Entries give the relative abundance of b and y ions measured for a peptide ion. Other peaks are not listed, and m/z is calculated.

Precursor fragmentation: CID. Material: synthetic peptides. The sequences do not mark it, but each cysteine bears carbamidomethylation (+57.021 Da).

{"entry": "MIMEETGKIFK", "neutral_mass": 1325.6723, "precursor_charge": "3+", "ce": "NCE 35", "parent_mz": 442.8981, "mzs": [147.1128, 204.1363, 245.1318, 268.1837, 294.1812, 347.2183, 376.1723, 407.2653, 411.7396, 476.2609, 505.2149, 517.2565, 535.3602, 541.7812, 590.7906, 592.3817, 598.3232, 634.2575, 693.4294, 822.4720, 920.4216, 951.5146, 1033.5056], "intensities": [1, 1, 11, 1, 1, 2, 1, 1, 1, 5, 1, 1, 1, 100, 1, 1, 44, 1, 1, 1, 1, 1, 1], "label": ["y1", "y3^2+", "b2", "y4^2+", "y2", "y6^2+", "b3", "y3", "y7^2+", "y8^2+", "b4", "b9^2+", "y4", "y9^2+", "b10^2+", "y5", "y10^2+", "b5", "y6", "y7", "b8", "y8", "b9"]}

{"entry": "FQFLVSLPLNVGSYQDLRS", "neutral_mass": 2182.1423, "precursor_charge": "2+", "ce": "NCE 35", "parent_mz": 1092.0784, "mzs": [375.2350, 423.2027, 490.2620, 536.2867, 618.3206, 626.3200, 635.3552, 674.8464, 722.3872, 731.3884, 774.9045, 781.3839, 824.4387, 835.4713, 868.4159, 880.9807, 925.4374, 932.5240, 954.5149, 1018.5442, 1024.5059, 1039.5571, 1045.6080, 1138.5487, 1159.6510, 1251.6328, 1258.7194, 1315.7408, 1348.6855, 1402.7729, 1461.7697, 1548.8016, 1565.8362, 1647.8701, 1693.8948, 1760.9541, 1808.9218, 1908.0226, 1922.0059], "intensities": [2, 2, 2, 3, 4, 1, 5, 1, 2, 1, 1, 3, 1, 12, 4, 1, 22, 1, 3, 1, 6, 4, 1, 7, 1, 2, 5, 1, 100, 1, 10, 24, 1, 5, 1, 2, 1, 1, 1], "label": ["y3", "b3", "y4", "b4", "y5", "y11^2+", "b5", "y12^2+", "b6", "y13^2+", "y14^2+", "y6", "y15^2+", "b7", "y7", "y16^2+", "y8", "b8", "y17^2+", "y18^2+", "y9", "b18^2+", "b9", "y10", "b10", "y11", "b11", "b12", "y12", "b13", "y13", "y14", "b14", "y15", "b15", "y16", "b16", "y17", "b17"]}

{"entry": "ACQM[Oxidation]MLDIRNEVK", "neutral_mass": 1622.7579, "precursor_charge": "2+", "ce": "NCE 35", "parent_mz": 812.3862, "mzs": [232.0750, 246.1812, 360.1336, 375.2238, 379.7296, 437.2431, 489.2667, 507.1690, 559.3054, 568.2565, 625.2780, 632.8231, 638.2095, 645.3679, 689.7993, 696.8524, 739.3334, 751.2936, 758.4519, 866.3205, 873.4789, 979.4046, 986.5629, 1117.6034, 1135.5057, 1249.5486, 1264.6388, 1378.5912, 1392.6974, 1477.6597], "intensities": [1, 8, 6, 2, 1, 1, 7, 14, 4, 6, 8, 5, 11, 26, 14, 11, 14, 19, 100, 27, 28, 9, 18, 13, 7, 3, 8, 25, 3, 17], "label": ["b2", "y2", "b3", "y3", "y6^2+", "y7^2+", "y4", "b4", "y9^2+", "b9^2+", "b10^2+", "y10^2+", "b5", "y5", "b11^2+", "y11^2+", "b12^2+", "b6", "y6", "b7", "y7", "b8", "y8", "y9", "b9", "b10", "y10", "b11", "y11", "b12"]}

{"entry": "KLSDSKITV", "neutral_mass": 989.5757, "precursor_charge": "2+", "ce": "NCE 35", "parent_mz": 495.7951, "mzs": [219.1339, 242.1863, 266.1423, 274.1761, 329.2183, 330.1898, 332.2180, 375.2056, 386.7318, 431.7477, 437.2556, 444.2453, 460.3130, 531.2773, 547.3450, 659.3723, 662.3719, 749.4039, 772.4564, 862.4880, 873.5040], "intensities": [60, 18, 1, 1, 10, 3, 6, 1, 9, 1, 96, 51, 5, 31, 53, 40, 11, 100, 69, 81, 5], "label": ["y2", "b2", "b5^2+", "y5^2+", "b3", "b6^2+", "y3", "y7^2+", "b7^2+", "y8^2+", "b8^2+", "b4", "y4", "b5", "y5", "b6", "y6", "y7", "b7", "y8", "b8"]}

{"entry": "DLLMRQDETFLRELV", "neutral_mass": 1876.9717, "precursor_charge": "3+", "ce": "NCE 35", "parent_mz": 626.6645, "mzs": [229.1183, 231.1703, 315.1756, 315.2027, 342.2024, 360.2129, 379.2049, 388.7369, 436.7184, 439.2607, 473.2428, 501.2397, 503.7820, 516.3140, 551.7635, 561.2955, 629.3439, 629.3981, 681.8397, 703.3754, 757.4025, 759.8903, 768.8956, 776.4665, 824.4116, 825.4376, 872.4294, 877.5142, 880.9536, 881.9797, 1001.4720, 1006.5568, 1102.5198, 1121.5837], "intensities": [7, 4, 1, 1, 3, 1, 1, 3, 2, 3, 1, 6, 3, 9, 12, 4, 1, 1, 9, 4, 3, 18, 17, 9, 71, 36, 8, 4, 100, 29, 1, 1, 2, 1], "label": ["b2", "y2", "b5^2+", "y5^2+", "b3", "y3", "b6^2+", "y6^2+", "b7^2+", "y7^2+", "b4", "b8^2+", "y8^2+", "y4", "b9^2+", "y9^2+", "b5", "y5", "b11^2+", "y11^2+", "b6", "b12^2+", "y12^2+", "y6", "b13^2+", "y13^2+", "b7", "y7", "b14^2+", "y14^2+", "b8", "y8", "b9", "y9"]}

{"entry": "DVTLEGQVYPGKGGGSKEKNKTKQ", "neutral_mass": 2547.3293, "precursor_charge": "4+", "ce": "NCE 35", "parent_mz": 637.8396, "mzs": [206.7905, 215.1026, 249.4888, 275.1714, 292.5030, 309.6821, 316.1503, 335.2014, 364.2120, 376.2191, 383.2192, 402.2263, 421.2335, 429.2344, 438.2509, 463.9318, 482.9390, 502.2984, 504.3140, 545.8144, 558.2770, 558.6213, 574.3251, 602.6671, 602.8359, 615.2985, 618.3569, 631.3466, 644.3326, 644.3338, 645.3533, 672.8433, 682.3481, 701.3541, 707.3747, 723.9048, 725.0464, 743.3570, 745.0693, 758.7290, 772.4312, 773.3808, 801.4273, 837.4283, 842.4254, 853.9628, 875.4945, 903.4971, 965.9971, 967.5264, 996.0370, 1003.5895, 1005.4888, 1060.5583, 1087.0660, 1090.6215, 1102.5415, 1137.5898, 1147.6429, 1159.5630, 1204.6644], "intensities": [1, 12, 1, 1, 1, 1, 12, 1, 1, 1, 4, 1, 1, 6, 1, 2, 2, 1, 1, 1, 15, 15, 2, 16, 16, 5, 6, 1, 1, 1, 3, 1, 1, 11, 89, 1, 2, 3, 100, 2, 17, 12, 5, 1, 8, 3, 2, 3, 1, 1, 1, 1, 5, 1, 1, 1, 1, 1, 1, 1, 1], "label": ["y5^3+", "b2", "y6^3+", "y2", "y7^3+", "y5^2+", "b3", "y8^3+", "y9^3+", "y3", "y10^3+", "y11^3+", "y12^3+", "b4", "y7^2+", "y13^3+", "y14^3+", "y8^2+", "y4", "y9^2+", "b5", "b17^3+", "y10^2+", "y17^3+", "y11^2+", "b6", "y5", "y12^2+", "b12^2+", "b19^3+", "y18^3+", "b13^2+", "b20^3+", "b14^2+", "y20^3+", "y14^2+", "b21^3+", "b7", "y21^3+", "b22^3+", "y15^2+", "b16^2+", "b23^3+", "b17^2+", "b8", "y16^2+", "y7", "y17^2+", "b19^2+", "y18^2+", "y19^2+", "y8", "b9", "y20^2+", "b21^2+", "y9", "b10", "b22^2+", "y10", "b11", "y11"]}

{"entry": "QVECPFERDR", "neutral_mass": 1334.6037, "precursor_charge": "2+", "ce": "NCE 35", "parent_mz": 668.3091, "mzs": [228.1343, 290.1459, 357.1768, 361.6826, 410.2090, 446.2470, 490.2244, 517.2075, 523.7398, 554.7457, 581.2533, 604.2798, 614.2603, 722.3580, 761.3287, 819.4108, 890.3713, 979.4414, 1046.4724, 1108.4840, 1161.4994, 1207.5525], "intensities": [3, 10, 6, 1, 6, 14, 67, 4, 2, 24, 7, 24, 12, 3, 2, 8, 13, 9, 3, 1, 100, 3], "label": ["b2", "y2", "b3", "y5^2+", "y6^2+", "y3", "y7^2+", "b4", "b8^2+", "y8^2+", "b9^2+", "y9^2+", "b5", "y5", "b6", "y6", "b7", "y7", "b8", "y8", "b9", "y9"]}